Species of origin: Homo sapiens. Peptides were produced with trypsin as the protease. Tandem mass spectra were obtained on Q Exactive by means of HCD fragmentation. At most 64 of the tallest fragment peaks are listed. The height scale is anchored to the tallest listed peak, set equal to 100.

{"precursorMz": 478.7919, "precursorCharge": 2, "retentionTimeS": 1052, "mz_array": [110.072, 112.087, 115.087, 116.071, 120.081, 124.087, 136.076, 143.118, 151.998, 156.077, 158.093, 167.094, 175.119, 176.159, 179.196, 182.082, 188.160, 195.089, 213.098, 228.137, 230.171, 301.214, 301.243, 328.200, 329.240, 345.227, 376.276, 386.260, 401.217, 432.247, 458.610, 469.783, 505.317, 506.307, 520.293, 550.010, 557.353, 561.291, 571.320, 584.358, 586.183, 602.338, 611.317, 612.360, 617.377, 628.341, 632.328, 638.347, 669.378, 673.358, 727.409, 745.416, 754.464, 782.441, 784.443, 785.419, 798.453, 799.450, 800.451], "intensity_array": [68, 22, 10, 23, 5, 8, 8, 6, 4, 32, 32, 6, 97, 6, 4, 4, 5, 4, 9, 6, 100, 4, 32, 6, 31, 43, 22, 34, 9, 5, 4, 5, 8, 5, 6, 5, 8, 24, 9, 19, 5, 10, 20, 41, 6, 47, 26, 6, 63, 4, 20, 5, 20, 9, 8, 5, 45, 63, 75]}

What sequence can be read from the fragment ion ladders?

Neutral mass 955.569 Da (precursor m/z 478.7919, 2+).

y ladder as read from the C-terminus, with water plus a proton (19.018) as the base:
y1 175.119: +156.101 = R
y3 345.227: +170.108 = a gap that may be A + V, or G + L/I (this step gives no order)
y5 571.320: +226.093 = a gap that may be E + P (this step gives no order)
y6 628.341: +57.021 = G
From the end of the y ladder to the whole peptide (MH+): 328.24 = V with the terminal +229.16

The b ladder begins at 1.007 (a proton) and is read from the N-terminus:
b1 329.240: +328.233 = V with the terminal +229.16
b2 386.260: +57.020 = G
b4 612.360: +226.100 = a gap that may be E + P (this step gives no order)
b5 669.378: +57.018 = G
From the last b ion to the whole peptide (MH+ - H2O): 269.19 = a gap that may be L/I + R (this step gives no order)

Between the cleavages of b 669.378 and y 175.119, by the precursor mass: 113.09 = L/I

That gives [TMT6plex]-VG[226.100]GLR; these steps do not settle the rest. Any L could be I.

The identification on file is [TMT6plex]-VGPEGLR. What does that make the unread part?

226.100 = PE (calculated 226.095)
Peptide mass: 955.565 Da (calculated).

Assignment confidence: 0.95
Interpreted peaks:
  175.12 y1
  345.23 y3
  571.32 y5
  628.34 y6
  329.24 b1
  386.26 b2
  612.36 b4
  669.38 b5
  158.09 y1-NH3
  328.20 y3-NH3
  611.32 y6-NH3
  301.24 a1
  584.36 a4
  469.78 prec-H2O^2+
  112.09 imm(R-NH3)
  230.17 tag ion